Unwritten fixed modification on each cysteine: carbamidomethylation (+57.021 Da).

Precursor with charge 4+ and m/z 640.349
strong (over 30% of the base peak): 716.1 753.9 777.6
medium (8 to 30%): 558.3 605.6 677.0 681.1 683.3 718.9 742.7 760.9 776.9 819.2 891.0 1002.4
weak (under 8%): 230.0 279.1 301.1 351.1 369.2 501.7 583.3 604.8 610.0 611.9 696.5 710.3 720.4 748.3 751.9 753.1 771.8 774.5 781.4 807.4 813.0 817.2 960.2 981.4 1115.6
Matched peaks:
1115.6 y9
696.5 y11++ +EF
760.9 y12++ +Q
817.2 y13++ +I
891.0 y14++ +F
716.1 y17+++ +VEH
753.9 y18+++ +L
230.0 b2 +DN
301.1 b3 +A
742.7 b18+++
558.3 y5-NH3 or y9++
677.0 y16-H2O+++ or y16-NH3+++
Call: DNALVEHFIQEFKRKQKIDIS
Assignment confidence: fairly high
Close rivals: none found
Mods: none
Calculated monoisotopic mass: 2557.3653 Da
Intensity explained: 49%
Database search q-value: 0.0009
Source protein: Ribosome-associated molecular chaperone sks2 (sks2, Q10284)
Residues: 236-256
Protein's organism: Schizosaccharomyces pombe
Order not fixed by the main ion series: D1-N2, V5-H7, E11-F12, K13-I18, D19-S21

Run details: Derived from Schizosaccharomyces pombe OY26. Conditions of this sample: strain: oy26; material: whole cell lysate; extract: in-gel digest with AspN. Digestion of the proteins employed Asp-N. Fragmentation was carried out by CID, with LTQ Orbitrap Elite as the instrument. MS2 resolution: low (0.5 m/z tolerance).